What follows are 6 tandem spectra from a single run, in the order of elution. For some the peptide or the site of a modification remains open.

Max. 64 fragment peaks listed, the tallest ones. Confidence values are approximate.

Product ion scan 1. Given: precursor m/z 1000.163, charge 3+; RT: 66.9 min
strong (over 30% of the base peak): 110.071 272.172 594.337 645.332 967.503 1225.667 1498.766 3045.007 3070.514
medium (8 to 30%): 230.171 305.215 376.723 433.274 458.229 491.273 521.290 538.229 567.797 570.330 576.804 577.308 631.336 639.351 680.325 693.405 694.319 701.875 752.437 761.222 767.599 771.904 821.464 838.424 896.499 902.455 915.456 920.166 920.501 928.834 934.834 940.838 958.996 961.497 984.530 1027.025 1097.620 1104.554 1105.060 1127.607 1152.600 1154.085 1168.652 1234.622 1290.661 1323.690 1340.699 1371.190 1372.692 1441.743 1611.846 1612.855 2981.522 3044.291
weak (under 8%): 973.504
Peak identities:
- 272.172: y_2
- 594.337: y_5
- 693.405: y_6
- 821.464: y_7
- 984.530: y_8
- 1097.620: y_9
- 1168.652: y_10
- 1225.667: y_11
- 1340.699: y_12
- 1441.743: y_13
- 1498.766: y_14
- 1611.846: y_15
- 433.274: b_1
- 570.330: b_2
- 694.319: b_9^2
- 577.308: y_5-NH3
- 1234.622: y_23-H3PO4^2
- 639.351: b_3-H3PO4
- 752.437: b_4-H3PO4
- 376.723: b_4-H3PO4^2
- 1152.600: b_8-H3PO4
- 576.804: b_8-H3PO4^2
- 645.332: b_9-H3PO4^2
- 701.875: b_10-H3PO4^2
- 838.424: b_13-H3PO4^2
- 902.455: b_15-H3PO4^2
- 958.996: b_16-H3PO4^2
- 1104.554: b_18-H3PO4^2
- 1154.085: b_19-H3PO4^2
- 967.503: parent-H3PO4^3
- 538.229: internal PSSEH
- 110.071: imm(H)
- 305.215: cleaved tag
- 1105.060: b_18-H3PO4^2 iso1
- 1612.855: y_15 iso1
Match: [+304.2071]-QHS[+79.9663]LPSSEHLGTDGALYQVPPQPR
Probability correct: 0.98
Could also be: -
Mods: a TMTpro tag on the N-terminus and phosphorylation on S3 | Formula: C122[13C]7H202N35[15N]2O43P

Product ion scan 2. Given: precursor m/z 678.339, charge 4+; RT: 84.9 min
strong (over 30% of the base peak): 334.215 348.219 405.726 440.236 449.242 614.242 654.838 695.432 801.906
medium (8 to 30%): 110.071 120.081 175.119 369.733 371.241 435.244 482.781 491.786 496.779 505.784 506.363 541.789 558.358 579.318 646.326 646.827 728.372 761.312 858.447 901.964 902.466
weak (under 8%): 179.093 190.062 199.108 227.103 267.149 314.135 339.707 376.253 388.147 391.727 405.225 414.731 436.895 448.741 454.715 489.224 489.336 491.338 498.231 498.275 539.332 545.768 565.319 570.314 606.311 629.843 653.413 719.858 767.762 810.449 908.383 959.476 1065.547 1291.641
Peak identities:
- 175.119: y_1
- 371.241: y_3
- 695.432: y_6
- 348.219: y_6^2
- 498.275: y_9^2
- 541.789: y_10^2
- 606.311: y_11^2
- 654.838: y_12^2
- 436.895: y_12^3
- 728.372: y_13^2
- 801.906: y_14^2
- 858.447: y_15^2
- 901.964: y_16^2
- 959.476: y_17^2
- 376.253: b_1
- 489.336: b_2
- 454.715: b_5^2
- 498.231: b_6^2
- 339.707: y_6-NH3^2
- 1065.547: y_10-NH3
- 1291.641: y_12-NH3
- 646.326: y_12-NH3^2
- 719.858: y_13-NH3^2
- 558.358: b_3-H3PO4
- 449.242: b_6-H3PO4^2
- 489.224: b_6-H2O^2
- 505.784: b_7-H3PO4^2
- 545.768: b_7-H2O^2
- 579.318: b_8-H3PO4^2
- 199.108: internal PE-CO
- 227.103: internal PE
- 314.135: internal PES
- 388.147: internal SGQD
- 614.242: internal PESGQD
- 110.071: imm(H)
- 120.081: imm(F)
- 646.827: y_12-NH3^2 iso1
- 902.466: y_16^2 iso1
Match: [+304.2071]-ALS[+79.9663]HDSIFFPESGQDPARPVR
Probability correct: 0.99
Could also be: -
Mods: a TMTpro tag on the N-terminus and phosphorylation on S3 | Formula: C111[13C]7H182N31[15N]2O38P

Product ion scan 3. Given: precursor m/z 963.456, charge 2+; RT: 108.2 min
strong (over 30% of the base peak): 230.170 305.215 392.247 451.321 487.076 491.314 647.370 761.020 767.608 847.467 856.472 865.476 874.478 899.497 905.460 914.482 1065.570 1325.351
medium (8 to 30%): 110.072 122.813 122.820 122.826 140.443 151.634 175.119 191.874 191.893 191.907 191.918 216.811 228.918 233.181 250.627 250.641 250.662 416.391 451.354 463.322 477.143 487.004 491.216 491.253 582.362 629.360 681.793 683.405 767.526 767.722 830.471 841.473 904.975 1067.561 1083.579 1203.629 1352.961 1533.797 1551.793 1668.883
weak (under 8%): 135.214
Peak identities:
- 451.321: y_1
- 582.362: y_2
- 683.405: y_3
- 830.471: y_4
- 392.247: b_1
- 491.314: b_2
- 899.497: y_5-H3PO4
- 1083.579: y_7-H3PO4
- 647.370: b_4-H3PO4
- 463.322: a_2
- 305.215: cleaved tag
Match: [+304.2071]-SVSS[+79.9663]PSS[+79.9663]FTMK[+304.2071]
Probability correct: 0.80
Could also be: [+304.2071]-SVS[+79.9663]SPSS[+79.9663]FTMK[+304.2071] (confidence 0.10); [+304.2071]-SVSS[+79.9663]PS[+79.9663]SFTMK[+304.2071] (confidence 0.05)
The fragments leave the site open.

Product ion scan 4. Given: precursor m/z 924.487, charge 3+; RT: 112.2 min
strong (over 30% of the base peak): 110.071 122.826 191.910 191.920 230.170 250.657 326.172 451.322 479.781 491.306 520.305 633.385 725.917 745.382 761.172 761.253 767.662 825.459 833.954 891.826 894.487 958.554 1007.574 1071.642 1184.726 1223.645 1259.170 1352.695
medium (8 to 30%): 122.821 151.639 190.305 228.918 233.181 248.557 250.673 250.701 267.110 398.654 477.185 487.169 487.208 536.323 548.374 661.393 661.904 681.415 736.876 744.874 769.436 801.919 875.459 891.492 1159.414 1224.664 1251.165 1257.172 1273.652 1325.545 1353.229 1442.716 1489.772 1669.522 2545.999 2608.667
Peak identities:
- 451.322: y_1
- 681.415: y_3
- 825.459: y_5
- 520.305: b_2
- 633.385: b_3
- 958.554: b_6
- 1071.642: b_7
- 1184.726: b_8
- 661.393: b_9^2
- 725.917: b_10^2
- 769.436: b_11^2
- 833.954: b_12^2
- 894.487: y_6-H3PO4
- 1007.574: y_7-H3PO4
- 1223.645: y_9-H3PO4
- 1352.695: y_10-H3PO4
- 1489.772: y_11-H3PO4
- 745.382: y_11-H3PO4^2
- 801.919: y_12-H3PO4^2
- 891.826: parent-H3PO4^3
- 267.110: internal HE
- 326.172: internal PVE
- 110.071: imm(H)
Match: [+304.2071]-NTLPVELLHESELS[+79.9663]GSETK[+304.2071]
Probability correct: 0.90
Could also be: [+304.2071]-NTLPVELLHESELSGS[+79.9663]ETK[+304.2071] (confidence 0.05)
The fragments leave the site open.
Mods: a TMTpro tag on the N-terminus, phosphorylation on S14 and a TMTpro tag on K19 | Formula: C105[13C]14H198N25[15N]4O43P

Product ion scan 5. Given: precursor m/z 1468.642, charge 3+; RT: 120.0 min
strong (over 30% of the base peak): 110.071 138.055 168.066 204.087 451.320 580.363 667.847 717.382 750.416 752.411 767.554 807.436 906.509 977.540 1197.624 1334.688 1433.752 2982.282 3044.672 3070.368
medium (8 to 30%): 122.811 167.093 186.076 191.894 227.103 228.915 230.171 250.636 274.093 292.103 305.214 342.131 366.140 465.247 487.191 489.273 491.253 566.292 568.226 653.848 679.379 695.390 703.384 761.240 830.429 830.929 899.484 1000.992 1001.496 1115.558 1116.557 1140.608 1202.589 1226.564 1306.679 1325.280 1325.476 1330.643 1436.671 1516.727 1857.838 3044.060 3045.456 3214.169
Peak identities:
- 451.320: y_1
- 580.363: y_2
- 695.390: y_3
- 752.411: y_4
- 899.484: y_5
- 465.247: b_1
- 566.292: b_2
- 679.379: b_3
- 750.416: b_4
- 807.436: b_5
- 906.509: b_6
- 977.540: b_7
- 1140.608: b_8
- 1197.624: b_9
- 1334.688: b_10
- 667.847: b_10^2
- 1433.752: b_11
- 717.382: b_11^2
- 830.429: b_13^2
- 1000.992: b_16^2
- 342.131: internal PED
- 568.226: internal PEPED
- 110.071: imm(H)
- 305.214: cleaved tag
- 830.929: b_13^2 iso1
- 1001.496: b_16^2 iso1
Match: [+304.2071]-C[+57.0215]TIAGVAYGHVPEPEDYGC[+57.0215]SPDEWQSS[+79.9663]QFGDEK[+304.2071]
Probability correct: 0.40
Could also be: [+304.2071]-C[+57.0215]TIAGVAYGHVPEPEDYGC[+57.0215]SPDEWQS[+79.9663]SQFGDEK[+304.2071] (confidence 0.35); [+304.2071]-C[+57.0215]TIAGVAYGHVPEPEDYGC[+57.0215]S[+79.9663]PDEWQSSQFGDEK[+304.2071] (confidence 0.15); [+304.2071]-C[+57.0215]TIAGVAYGHVPEPEDY[+79.9663]GC[+57.0215]SPDEWQSSQFGDEK[+304.2071] (confidence 0.10)
The fragments leave the site open.

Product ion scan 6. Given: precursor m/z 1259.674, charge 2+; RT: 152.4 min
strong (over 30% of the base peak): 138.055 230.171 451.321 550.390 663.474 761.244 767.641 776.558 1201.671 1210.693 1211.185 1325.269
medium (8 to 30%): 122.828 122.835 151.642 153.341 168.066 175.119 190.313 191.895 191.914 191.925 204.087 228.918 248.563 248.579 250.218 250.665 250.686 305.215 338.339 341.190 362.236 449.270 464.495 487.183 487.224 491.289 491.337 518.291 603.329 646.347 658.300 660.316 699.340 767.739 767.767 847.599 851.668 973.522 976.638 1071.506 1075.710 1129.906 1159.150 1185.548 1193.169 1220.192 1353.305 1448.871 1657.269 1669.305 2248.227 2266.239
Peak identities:
- 451.321: y_1
- 550.390: y_2
- 663.474: y_3
- 776.558: y_4
- 847.599: y_5
- 976.638: y_6
- 1075.710: y_7
- 362.236: b_1
- 449.270: b_2
- 1071.506: b_7
- 1185.548: b_8
- 518.291: b_3-H3PO4
- 646.347: b_4-H3PO4
- 973.522: b_7-H3PO4
- 1210.693: parent-H3PO4^2
- 305.215: cleaved tag
- 1211.185: parent-H3PO4^2 iso1
Match: [+304.2071]-GSS[+79.9663]QLDVNEEVEALIVK[+304.2071]
Probability correct: 0.98
Could also be: -
Mods: a TMTpro tag on the N-terminus, phosphorylation on S3 and a TMTpro tag on K17 | Formula: C94[13C]14H183N22[15N]4O39P

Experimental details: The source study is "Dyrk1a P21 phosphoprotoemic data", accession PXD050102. The origin of the sample is Mus musculus. The study characterises knock-in mice carrying a human autism-linked Dyrk1a frameshift mutation (I48K) and tests whether early chronic lithium treatment rescues their phenotypes. Whole-brain phospho-proteomes were compared between wild-type and mutant mice, vehicle- or lithium-treated, at postnatal day 21. Only two fraction runs are deposited, so each run likely holds several conditions. Whole brains snap-frozen, trypsin-digested, fractionated by solid-phase extraction; phosphopeptides enriched by site-specific antibody immunoaffinity (protein A beads); LC-MS/MS on Orbitrap Fusion. The proteins had been digested by trypsin. Spectra were acquired by HCD fragmentation; the instrument was Orbitrap Fusion.